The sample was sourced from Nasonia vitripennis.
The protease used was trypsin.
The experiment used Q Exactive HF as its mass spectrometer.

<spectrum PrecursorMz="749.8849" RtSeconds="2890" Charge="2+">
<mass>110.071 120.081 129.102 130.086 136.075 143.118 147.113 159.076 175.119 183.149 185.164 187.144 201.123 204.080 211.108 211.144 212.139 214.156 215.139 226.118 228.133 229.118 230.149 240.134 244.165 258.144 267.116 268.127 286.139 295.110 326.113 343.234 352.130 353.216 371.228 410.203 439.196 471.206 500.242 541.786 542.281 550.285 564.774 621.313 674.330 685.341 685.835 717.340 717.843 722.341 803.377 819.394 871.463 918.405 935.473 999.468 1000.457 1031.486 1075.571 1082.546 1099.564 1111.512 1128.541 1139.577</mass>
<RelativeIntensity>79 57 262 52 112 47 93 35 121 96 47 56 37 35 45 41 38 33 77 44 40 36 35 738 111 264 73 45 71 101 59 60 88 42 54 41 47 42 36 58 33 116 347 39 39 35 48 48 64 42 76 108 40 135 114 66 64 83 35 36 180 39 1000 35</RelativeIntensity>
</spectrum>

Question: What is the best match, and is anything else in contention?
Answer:
1. GTVIPIDENTHFR: almost certain, 99%

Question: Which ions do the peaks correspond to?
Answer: y9 at 1128.541, b3-H2O at 240.134, y9++ at 564.774, b3 at 258.144, y7 at 918.405, y1 at 175.119, int IP-CO at 183.149, y8 at 1031.486, imm H at 110.071, y6 at 803.377, a4 at 343.234, imm F at 120.081, b4 at 371.228, b4-H2O at 353.216, int IP at 211.144, y9-NH3 at 1111.512, y10++ at 621.313, y5 at 674.330, int TV at 201.123, int ID at 229.118, b2 at 159.076, a3 at 230.149, y4-H2O at 542.281

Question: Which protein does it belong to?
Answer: Vitellogenin domain-containing protein (A0A7M7G7H4), residues 1451 to 1463; it is shared, with other genes numbering 1.

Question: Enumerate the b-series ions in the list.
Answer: b2, b3 and b4.

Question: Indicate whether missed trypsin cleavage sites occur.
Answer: No.